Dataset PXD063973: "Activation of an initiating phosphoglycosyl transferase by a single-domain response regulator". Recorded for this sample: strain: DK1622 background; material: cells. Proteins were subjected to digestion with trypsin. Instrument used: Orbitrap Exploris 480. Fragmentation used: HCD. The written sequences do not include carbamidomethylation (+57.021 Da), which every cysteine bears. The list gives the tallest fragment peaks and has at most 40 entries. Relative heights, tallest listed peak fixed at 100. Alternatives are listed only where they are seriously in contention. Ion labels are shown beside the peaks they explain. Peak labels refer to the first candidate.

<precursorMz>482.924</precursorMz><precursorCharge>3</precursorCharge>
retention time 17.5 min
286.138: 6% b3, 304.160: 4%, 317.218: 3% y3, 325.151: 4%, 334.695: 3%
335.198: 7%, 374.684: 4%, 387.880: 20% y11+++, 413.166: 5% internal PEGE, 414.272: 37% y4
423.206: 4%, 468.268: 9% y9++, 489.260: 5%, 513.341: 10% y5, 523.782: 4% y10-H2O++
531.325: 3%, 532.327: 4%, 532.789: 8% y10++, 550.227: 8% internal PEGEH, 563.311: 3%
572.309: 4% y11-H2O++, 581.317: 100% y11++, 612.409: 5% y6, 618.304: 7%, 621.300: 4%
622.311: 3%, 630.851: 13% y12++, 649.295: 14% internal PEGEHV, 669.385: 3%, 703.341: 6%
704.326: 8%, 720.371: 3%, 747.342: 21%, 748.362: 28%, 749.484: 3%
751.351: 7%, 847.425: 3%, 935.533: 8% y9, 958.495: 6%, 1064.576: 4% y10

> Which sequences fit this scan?
  GEVPEGEHVVPLGK, secure